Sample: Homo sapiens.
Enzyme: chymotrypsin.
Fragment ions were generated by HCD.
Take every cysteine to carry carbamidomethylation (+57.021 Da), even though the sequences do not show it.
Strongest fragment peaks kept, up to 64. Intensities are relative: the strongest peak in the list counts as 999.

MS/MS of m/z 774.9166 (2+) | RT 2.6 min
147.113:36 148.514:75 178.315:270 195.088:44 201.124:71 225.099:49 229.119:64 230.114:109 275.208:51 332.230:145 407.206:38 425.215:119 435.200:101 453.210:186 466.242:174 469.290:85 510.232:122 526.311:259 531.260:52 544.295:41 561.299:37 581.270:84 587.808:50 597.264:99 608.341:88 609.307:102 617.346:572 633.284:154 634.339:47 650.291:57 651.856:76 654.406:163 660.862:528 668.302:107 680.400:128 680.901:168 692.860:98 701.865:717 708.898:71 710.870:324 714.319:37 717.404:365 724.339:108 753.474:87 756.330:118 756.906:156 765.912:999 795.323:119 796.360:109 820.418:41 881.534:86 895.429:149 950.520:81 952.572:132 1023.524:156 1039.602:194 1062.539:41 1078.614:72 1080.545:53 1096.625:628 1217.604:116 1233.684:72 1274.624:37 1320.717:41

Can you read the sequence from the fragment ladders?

Precursor m/z = 774.9166, charge = 2+, neutral mass = 1547.819 Da.

From the C-terminus, the y series, with water plus one proton (19.018) as its origin:
y1 147.113: +128.095 = K
y2 275.208: +128.095 = K
y3 332.230: +57.022 = G
y4 469.290: +137.060 = H
y5 526.311: +57.021 = G
y6 654.406: +128.095 = K
y7 753.474: +99.068 = V
y8 881.534: +128.060 = Q
y9 952.572: +71.038 = A
y10 1039.602: +87.030 = S
y11 1096.625: +57.023 = G
y12 1233.684: +137.059 = H
y13 1320.717: +87.033 = S
From the end of the y ladder to the whole peptide (MH+): 228.11 = perhaps D + L/I, or E + V, or M + P (order unknown)

b series, read from the N-terminus, starting from a proton (1.007):
b2 229.119: +228.112 = perhaps D + L/I, or E + V, or M + P (order unknown)
b4 453.210: +224.091 = perhaps H + S (order unknown)
b5 510.232: +57.022 = G
b6 597.264: +87.032 = S
b7 668.302: +71.038 = A
b8 796.360: +128.058 = Q
b9 895.429: +99.069 = V
b10 1023.524: +128.095 = K
b11 1080.545: +57.021 = G
b12 1217.604: +137.059 = H
b13 1274.624: +57.020 = G
Gap from the last b ion to MH+ - H2O: 256.19 = a mass that would fit K + K

The steps fix [228.112]SHGSAQVKGHGKK, where a mass stands for residues that they leave open.

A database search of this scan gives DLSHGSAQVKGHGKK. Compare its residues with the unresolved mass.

228.112 Da is DL, whose residues add up to 228.111.
The peptide's calculated mass is 1547.817 Da.

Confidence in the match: confident, 99%
Annotation: 147.113 = y1 | 275.208 = y2 | 332.230 = y3 | 469.290 = y4 | 526.311 = y5 | 654.406 = y6 | 753.474 = y7 | 881.534 = y8 | 952.572 = y9 | 1039.602 = y10 | 1096.625 = y11 | 1233.684 = y12 | 617.346 = y12^2+ | 1320.717 = y13 | 660.862 = y13^2+ | 717.404 = y14^2+ | 229.119 = b2 | 453.210 = b4 | 510.232 = b5 | 597.264 = b6 | 668.302 = b7 | 796.360 = b8 | 895.429 = b9 | 1023.524 = b10 | 1080.545 = b11 | 1217.604 = b12 | 609.307 = b12^2+ | 1274.624 = b13 | 701.865 = b14^2+ | 1078.614 = y11-H2O | 608.341 = y12-H2O^2+ | 651.856 = y13-H2O^2+ | 435.200 = b4-H2O | 650.291 = b7-H2O | 1062.539 = b11-H2O | 692.860 = b14-H2O^2+ | 201.124 = a2 | 425.215 = a4 | 765.912 = parent-H2O^2+ | 195.088 = int. HG | 225.099 = int. SH